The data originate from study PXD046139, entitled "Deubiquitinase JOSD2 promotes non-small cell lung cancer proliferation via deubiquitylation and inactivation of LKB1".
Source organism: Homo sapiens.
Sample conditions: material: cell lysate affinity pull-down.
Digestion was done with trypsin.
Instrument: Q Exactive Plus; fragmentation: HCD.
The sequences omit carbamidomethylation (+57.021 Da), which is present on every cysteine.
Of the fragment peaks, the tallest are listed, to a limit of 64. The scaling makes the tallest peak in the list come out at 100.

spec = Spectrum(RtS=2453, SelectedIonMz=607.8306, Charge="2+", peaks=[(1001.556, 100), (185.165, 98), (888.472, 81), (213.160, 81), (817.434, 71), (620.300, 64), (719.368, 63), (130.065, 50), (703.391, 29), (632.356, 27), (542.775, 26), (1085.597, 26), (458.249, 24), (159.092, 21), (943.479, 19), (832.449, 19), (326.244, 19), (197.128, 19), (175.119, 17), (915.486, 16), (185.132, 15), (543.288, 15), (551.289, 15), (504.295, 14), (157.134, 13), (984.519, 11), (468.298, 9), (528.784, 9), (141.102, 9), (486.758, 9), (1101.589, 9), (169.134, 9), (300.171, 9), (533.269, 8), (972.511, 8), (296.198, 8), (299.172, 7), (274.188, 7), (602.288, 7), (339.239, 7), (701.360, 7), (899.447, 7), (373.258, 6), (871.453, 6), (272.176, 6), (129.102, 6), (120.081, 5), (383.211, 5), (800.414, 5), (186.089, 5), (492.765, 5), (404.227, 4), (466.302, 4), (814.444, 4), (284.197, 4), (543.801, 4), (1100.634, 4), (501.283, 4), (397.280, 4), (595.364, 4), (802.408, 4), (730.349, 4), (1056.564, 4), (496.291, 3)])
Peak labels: 175.119 (y1) | 404.227 (y3) | 533.269 (y4) | 620.300 (y5) | 719.368 (y6) | 832.449 (y7) | 915.486 (y8) | 458.249 (y8^2+) | 551.289 (y9^2+) | 300.171 (b2) | 383.211 (b3) | 496.291 (b4) | 595.364 (b5) | 602.288 (y5-18) | 701.360 (y6-18) | 814.444 (y7-18) | 542.775 (y9-17^2+) | 272.176 (a2) | 468.298 (a4) | 296.198 (internal-T(-h2o)LV) | 159.092 (immonium W)
Likeliest peptide: LWT(-h2o)LVSEQTR
Estimated confidence: fairly confident
PTMs: dehydration on T3; Theoretical neutral mass: 1213.6455 Da; Share of listed intensity explained: 29%; Bond coverage: 8 of 9; Taxon: Homo sapiens; Residues the ladder does not order: Q8-T9